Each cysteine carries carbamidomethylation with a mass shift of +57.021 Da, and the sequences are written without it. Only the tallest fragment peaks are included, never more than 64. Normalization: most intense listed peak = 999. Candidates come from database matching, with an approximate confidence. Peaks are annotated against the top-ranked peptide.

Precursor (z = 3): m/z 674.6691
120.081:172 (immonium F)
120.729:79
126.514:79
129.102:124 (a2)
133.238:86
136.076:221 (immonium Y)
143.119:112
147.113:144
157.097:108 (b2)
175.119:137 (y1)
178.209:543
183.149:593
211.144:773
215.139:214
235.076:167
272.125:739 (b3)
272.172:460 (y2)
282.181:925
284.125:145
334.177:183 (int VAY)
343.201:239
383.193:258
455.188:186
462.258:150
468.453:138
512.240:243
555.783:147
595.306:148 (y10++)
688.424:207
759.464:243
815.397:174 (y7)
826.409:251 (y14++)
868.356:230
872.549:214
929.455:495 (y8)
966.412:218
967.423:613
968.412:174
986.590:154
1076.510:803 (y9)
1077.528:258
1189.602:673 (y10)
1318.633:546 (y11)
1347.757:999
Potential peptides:
- VGDVAYVELFNDENGKPR: 0.99
PTMs: none; Chemical formula: C89H136N24O30; Mass error: +0.0 ppm; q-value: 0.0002; Precursor neutral mass: 2020.985 Da

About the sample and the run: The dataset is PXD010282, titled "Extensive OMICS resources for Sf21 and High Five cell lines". Organisms in this study: Spodoptera frugiperda and Trichoplusia ni. Sample conditions: strain: High Five; material: cells; extract: tryptic peptides, high pH reversed-phase prefractionated; method: MaxQuant Andromeda peak list, HCD FTMS. Digestion protease: trypsin. Processing: isotope clusters collapsed and converted to charge 1; other peaks left as measured.